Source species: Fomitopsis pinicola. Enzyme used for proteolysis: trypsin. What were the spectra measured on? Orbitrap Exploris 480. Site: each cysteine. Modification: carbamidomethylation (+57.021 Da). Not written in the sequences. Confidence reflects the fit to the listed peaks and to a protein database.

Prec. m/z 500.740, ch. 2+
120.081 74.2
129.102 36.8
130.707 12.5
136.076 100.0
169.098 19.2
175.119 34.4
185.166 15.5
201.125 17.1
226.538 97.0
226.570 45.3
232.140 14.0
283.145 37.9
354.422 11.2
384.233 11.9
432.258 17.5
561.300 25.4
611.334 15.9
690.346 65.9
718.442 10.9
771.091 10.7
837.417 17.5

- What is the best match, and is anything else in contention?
  YFEESLGR
Confidence: 99%

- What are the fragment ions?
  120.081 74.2 immonium F
129.102 36.8 none
130.707 12.5 none
136.076 100.0 immonium Y
169.098 19.2 none
175.119 34.4 y1
185.166 15.5 none
201.125 17.1 SL internal
226.538 97.0 none
226.570 45.3 none
232.140 14.0 y2
283.145 37.9 a2
354.422 11.2 none
384.233 11.9 none
432.258 17.5 y4
561.300 25.4 y5
611.334 15.9 none
690.346 65.9 y6
718.442 10.9 none
771.091 10.7 none
837.417 17.5 y7